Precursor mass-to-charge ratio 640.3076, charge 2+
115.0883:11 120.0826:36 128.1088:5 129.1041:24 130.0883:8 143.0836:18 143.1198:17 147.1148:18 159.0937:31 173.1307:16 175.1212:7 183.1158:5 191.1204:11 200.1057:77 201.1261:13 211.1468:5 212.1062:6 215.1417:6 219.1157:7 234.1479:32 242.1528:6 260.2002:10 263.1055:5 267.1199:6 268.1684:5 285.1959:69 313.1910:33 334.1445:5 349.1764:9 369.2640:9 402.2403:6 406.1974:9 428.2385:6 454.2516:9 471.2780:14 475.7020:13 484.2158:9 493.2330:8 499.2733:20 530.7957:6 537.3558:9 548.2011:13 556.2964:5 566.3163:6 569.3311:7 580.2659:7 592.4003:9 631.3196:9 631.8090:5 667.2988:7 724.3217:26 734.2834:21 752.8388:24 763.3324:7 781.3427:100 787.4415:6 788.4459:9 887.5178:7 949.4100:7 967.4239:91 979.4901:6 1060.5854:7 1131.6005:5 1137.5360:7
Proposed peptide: AAGLWGGSSSGN[+0.9840]SK (prob. 0.99)
Modified residues: deamidation on N12 | Formula: C53H82N16O21 | Theoretical neutral mass: 1278.5840 Da | Mass error: +13.0 ppm | Share of listed intensity explained: 67% | Organism: Leuconostoc gelidum
What each peak is: a2 (115.09), y1-H2O (129.10), y1-NH3 (130.09), b2 (143.08), y1 (147.11), immonium W (159.09), b3 (200.11), y2 (234.15), int AGL (242.15), a4 (285.20), b4 (313.19), y3 (349.18), y4 (406.20), int AGLW (428.24), a5 (471.28), y10-NH3^2 (475.70), y10^2 (484.22), y5 (493.23), b5 (499.27), b6 (556.30), y6 (580.27), y7 (667.30), y8 (724.32), y9-H2O (763.33), y9 (781.34), y10-H2O (949.41), y10 (967.42), y12 (1137.54)

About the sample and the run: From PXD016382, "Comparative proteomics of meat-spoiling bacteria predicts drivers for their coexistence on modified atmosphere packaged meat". Experimental condition: material: bacterial cells; medium: meat simulation medium; time: exponential growth phase. The protease used was trypsin. Instrument used: Q Exactive HF-X. Fragmentation used: HCD.